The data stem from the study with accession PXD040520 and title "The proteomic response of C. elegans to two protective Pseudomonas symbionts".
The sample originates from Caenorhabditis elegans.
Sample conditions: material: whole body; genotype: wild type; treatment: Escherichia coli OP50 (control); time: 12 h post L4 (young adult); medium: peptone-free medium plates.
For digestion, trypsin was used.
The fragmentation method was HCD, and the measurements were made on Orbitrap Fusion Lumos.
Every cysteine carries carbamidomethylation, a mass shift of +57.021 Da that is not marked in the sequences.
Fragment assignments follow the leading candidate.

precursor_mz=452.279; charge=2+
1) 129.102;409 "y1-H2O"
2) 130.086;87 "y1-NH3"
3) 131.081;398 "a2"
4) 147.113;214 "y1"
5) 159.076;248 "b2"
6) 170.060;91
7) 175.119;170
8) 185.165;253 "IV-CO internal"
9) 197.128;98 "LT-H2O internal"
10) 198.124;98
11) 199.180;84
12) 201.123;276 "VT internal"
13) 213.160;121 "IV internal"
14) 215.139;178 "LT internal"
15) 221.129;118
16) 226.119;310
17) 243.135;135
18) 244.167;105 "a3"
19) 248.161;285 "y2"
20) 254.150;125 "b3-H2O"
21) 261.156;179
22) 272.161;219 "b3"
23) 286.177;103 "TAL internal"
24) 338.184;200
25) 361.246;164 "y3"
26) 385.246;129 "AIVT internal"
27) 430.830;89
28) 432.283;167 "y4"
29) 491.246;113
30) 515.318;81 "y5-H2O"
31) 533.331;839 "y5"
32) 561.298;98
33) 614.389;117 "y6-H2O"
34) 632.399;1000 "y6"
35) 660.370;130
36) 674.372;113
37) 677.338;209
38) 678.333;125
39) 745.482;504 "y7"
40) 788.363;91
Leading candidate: SAIVTALTK
Conf.: 99%
Chemical formula: C40H74N10O13
Monoisotopic mass: 902.5437 Da
Protein's organism: Caenorhabditis elegans
Neutral mass: 902.543 Da
Order not fixed by the main ion series: S1-A2